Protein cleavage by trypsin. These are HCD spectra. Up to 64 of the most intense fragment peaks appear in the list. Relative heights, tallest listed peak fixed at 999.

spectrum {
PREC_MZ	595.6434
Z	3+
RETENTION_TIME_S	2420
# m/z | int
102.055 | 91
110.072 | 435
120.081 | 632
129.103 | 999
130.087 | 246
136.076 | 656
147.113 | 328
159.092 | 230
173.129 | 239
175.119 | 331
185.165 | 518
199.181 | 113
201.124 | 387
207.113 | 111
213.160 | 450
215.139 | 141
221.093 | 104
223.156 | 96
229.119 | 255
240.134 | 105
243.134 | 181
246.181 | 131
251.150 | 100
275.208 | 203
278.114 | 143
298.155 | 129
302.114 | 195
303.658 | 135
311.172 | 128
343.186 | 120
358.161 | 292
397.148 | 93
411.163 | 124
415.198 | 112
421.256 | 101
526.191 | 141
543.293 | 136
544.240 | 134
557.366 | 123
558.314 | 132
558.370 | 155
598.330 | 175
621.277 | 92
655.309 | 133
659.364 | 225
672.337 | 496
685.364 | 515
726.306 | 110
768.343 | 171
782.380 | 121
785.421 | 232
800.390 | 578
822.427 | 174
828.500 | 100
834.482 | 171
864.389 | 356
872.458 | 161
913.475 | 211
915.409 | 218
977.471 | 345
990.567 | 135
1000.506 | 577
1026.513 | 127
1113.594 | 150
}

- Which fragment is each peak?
  129.103,y1-H2O
800.390,y7
1000.506,y9
685.364,y6
672.337,b5
110.072,imm(H)
147.113,y1
358.161,int DLE
130.087,y1-NH3
785.421,b6
159.092,imm(W)
913.475,y8
275.208,y2
598.330,y5
872.458,b7
1113.594,y10
543.293,b4
544.240,int WDLE
655.309,b5-NH3
298.155,b2-NH3
411.163,int SGHE
782.380,y7-H2O
343.186,y6 2+
415.198,int WDL
397.148,int DSGH
102.055,imm(E)

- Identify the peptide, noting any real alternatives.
  KWDLEISLDSGHEKK
Match probability: 0.99
Alternative assignments: none in contention